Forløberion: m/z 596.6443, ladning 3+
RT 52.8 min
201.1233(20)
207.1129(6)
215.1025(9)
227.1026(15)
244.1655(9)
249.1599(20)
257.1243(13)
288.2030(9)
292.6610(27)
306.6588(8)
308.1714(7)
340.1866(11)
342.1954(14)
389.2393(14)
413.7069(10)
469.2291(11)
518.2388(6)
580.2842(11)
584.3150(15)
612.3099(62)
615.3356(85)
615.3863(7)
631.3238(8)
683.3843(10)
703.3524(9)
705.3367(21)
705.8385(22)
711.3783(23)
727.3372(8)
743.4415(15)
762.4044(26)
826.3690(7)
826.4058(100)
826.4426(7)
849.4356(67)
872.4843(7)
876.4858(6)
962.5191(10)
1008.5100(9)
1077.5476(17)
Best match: GDRSPVVDISFPEIEK
Probability: 99%
Runners-up: none
Precursor mass error: +0.5 ppm; Explained intensity: 71%; Bond coverage: 8 of 15; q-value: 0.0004; Protein match: tRNA-2-methylthio-N(6)-dimethylallyladenosine synthase (miaB, P0AEI3); Position in protein: 120-135
Peaks accounted for: b8 = 826.4058, y5 = 615.3356, y7 = 849.4356, b6 = 612.3099, y6 = 762.4044, b7 = 711.3783, internal-IS = 201.1233, y9 = 1077.5476, a6 = 584.3150, internal-PE = 227.1026, y3 = 389.2393, b5(2+) = 257.1243, internal-PEIE = 469.2291, internal-PEI = 340.1866, y8 = 962.5191, b8(2+) = 413.7069, a7 = 683.3843, internal-VD = 215.1025, b10-H2O = 1008.5100, b6(2+) = 306.6588, y5(2+) = 308.1714

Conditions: Species sampled: Escherichia coli. Digestion: trypsin. Spectra were acquired on Orbitrap Fusion Lumos.